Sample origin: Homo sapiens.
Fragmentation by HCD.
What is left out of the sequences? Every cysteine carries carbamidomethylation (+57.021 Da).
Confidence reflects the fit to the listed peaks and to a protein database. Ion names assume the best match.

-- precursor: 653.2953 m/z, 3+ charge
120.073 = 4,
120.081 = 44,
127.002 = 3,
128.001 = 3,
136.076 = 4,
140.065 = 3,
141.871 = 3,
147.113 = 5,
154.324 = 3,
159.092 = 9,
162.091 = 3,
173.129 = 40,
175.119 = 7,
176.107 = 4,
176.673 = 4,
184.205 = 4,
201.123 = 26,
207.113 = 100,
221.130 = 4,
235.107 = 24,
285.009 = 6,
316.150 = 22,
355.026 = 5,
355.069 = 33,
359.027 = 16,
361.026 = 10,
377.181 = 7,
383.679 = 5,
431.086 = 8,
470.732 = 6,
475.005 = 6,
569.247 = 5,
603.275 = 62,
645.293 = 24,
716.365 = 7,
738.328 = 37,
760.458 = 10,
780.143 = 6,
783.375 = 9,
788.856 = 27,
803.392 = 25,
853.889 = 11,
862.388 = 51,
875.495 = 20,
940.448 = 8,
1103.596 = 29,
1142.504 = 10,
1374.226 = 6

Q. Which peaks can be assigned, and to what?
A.
* 120.081 = imm. F
* 159.092 = imm. W
* 173.129 = int(SL-CO)
* 175.119 = y1
* 201.123 = int(SL)
* 207.113 = a2
* 235.107 = b2
* 377.181 = y3
* 470.732 = y8++
* 569.247 = b9-H2O++
* 603.275 = y5
* 645.293 = y11++
* 716.365 = y6
* 738.328 = y12++
* 788.856 = y13++
* 803.392 = y7
* 853.889 = y14-NH3++
* 862.388 = y14++
* 940.448 = y8
* 1142.504 = y10

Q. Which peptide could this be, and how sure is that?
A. SFFTWFSDHSLPESDR
Confidence in the match: 0.99

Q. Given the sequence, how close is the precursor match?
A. Theoretical m/z 653.2954; mass error -0.1 ppm.

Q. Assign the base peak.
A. For m/z 207.113, the assignment is a2: the first 2 residues (SF), charge 1+, minus CO.

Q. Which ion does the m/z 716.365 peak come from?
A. m/z 716.365 corresponds to y6, i.e. the last 6 residues (LPESDR), charge 1+.

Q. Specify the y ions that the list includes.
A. y1, y3, y5, y6, y7, y8, y10, y11, y12, y13 and y14.